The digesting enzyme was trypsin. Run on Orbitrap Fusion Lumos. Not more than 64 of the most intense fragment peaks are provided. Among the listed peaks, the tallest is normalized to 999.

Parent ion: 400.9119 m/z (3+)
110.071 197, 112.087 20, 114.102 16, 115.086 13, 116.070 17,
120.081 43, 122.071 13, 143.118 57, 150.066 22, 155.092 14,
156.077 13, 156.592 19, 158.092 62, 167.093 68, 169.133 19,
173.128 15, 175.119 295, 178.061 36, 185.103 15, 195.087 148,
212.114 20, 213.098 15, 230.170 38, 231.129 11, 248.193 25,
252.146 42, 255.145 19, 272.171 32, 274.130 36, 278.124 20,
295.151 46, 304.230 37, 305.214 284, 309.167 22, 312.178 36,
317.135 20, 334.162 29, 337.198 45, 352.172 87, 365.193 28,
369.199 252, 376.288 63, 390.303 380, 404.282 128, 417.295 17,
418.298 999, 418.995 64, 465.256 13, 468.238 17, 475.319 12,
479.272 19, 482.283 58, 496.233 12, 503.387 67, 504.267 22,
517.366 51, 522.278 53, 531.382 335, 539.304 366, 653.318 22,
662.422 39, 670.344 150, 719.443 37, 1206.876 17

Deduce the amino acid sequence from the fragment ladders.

Precursor m/z 400.9119, charge 3+, neutral mass 1199.714 Da.

y series read C-terminus first; origin at water plus a proton (19.018):
y1 175.119: +156.101 = R
y2 312.178: +137.059 = H
y3 369.199: +57.021 = G
y4 482.283: +113.084 = L/I
y5 539.304: +57.021 = G
y6 670.344: +131.040 = M
From the final y ion to the whole peptide (MH+): 530.38 = possibly L/I + L/I, after taking off the terminal +304.21

The b ions, taken from the N-terminus, build up from a proton (1.007):
b1 418.298: +417.291 = L/I with the terminal +304.21
b2 531.382: +113.084 = L/I
b3 662.422: +131.040 = M
b4 719.443: +57.021 = G

This spectrum was matched to [+304.2071]-LIMGIGHR, which has a computed mass of 1199.713 Da. The ladders do not distinguish L from I.

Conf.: confident, 99%
Identified fragments: 418.30 is b1 | 390.30 is a1 | 539.30 is y5 | 531.38 is b2 | 175.12 is y1 | 305.21 is cleaved tag | 369.20 is y3 | 110.07 is imm. H | 670.34 is y6 | 195.09 is internal-GH | 352.17 is y3-NH3 | 167.09 is internal-GH-CO | 503.39 is a2 | 158.09 is y1-NH3 | 482.28 is y4 | 522.28 is y5-NH3 | 295.15 is y2-NH3 | 662.42 is b3 | 719.44 is b4 | 312.18 is y2 | 365.19 is internal-GIGH | 653.32 is y6-NH3 | 112.09 is imm. R-NH3 | 156.59 is y2^2+ | 185.10 is y3^2+ | 465.26 is y4-NH3